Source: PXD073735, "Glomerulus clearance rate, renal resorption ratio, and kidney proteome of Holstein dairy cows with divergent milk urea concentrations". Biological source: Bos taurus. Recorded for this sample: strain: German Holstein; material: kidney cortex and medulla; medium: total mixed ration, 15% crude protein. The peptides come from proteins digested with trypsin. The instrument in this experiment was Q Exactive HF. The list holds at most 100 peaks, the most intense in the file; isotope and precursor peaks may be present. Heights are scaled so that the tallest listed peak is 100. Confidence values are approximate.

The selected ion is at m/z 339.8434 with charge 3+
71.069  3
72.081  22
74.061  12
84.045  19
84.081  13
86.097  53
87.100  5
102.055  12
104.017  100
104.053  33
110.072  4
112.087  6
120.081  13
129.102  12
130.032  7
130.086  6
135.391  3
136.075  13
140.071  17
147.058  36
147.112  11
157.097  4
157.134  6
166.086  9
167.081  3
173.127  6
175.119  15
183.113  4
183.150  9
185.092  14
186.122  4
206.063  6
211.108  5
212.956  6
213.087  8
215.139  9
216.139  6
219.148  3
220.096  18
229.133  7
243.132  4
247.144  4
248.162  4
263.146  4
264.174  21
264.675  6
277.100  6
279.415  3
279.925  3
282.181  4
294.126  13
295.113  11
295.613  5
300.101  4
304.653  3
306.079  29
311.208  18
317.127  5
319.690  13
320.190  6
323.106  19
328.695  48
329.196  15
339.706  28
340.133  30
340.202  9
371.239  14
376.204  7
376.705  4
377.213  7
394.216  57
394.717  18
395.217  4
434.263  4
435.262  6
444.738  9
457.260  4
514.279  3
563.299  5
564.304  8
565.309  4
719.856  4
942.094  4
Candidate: ETMERPVR
Probability: 0.99
Alternatives: none
Modified residues: none
Elemental formula: C41H72N14O14S
Monoisotopic mass: 1016.5073 Da
Share of listed intensity explained: 34%
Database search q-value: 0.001
Protein match: 3-hydroxyanthranilate 3,4-dioxygenase (HAAO, A0ABI0P721)
Residues: 114-121
Organism: Bos taurus
Neutral mass: 1016.508 Da
Residues whose order the peaks leave open: P6-V7
Peaks accounted for: 394.216 -> y6^2+; 328.695 -> y5^2+; 104.053 -> Imm-M; 72.081 -> Imm-V; 264.174 -> y4^2+; 84.045 -> Imm-E-18; 394.717 -> y6^2+ 13C; 329.196 -> y5^2+ 13C; 175.119 -> y1; 371.239 -> y3; 319.690 -> y5-18^2+; 74.061 -> Imm-T; 102.055 -> a1; 444.738 -> y7^2+; 213.087 -> b2-18; 112.087 -> Imm-R-17; 264.675 -> y4^2+ 13C; 320.190 -> y5-18^2+ 13C; 395.217 -> y6^2+ 13C2; 263.146 -> y6^3+; 186.122 -> y3^2+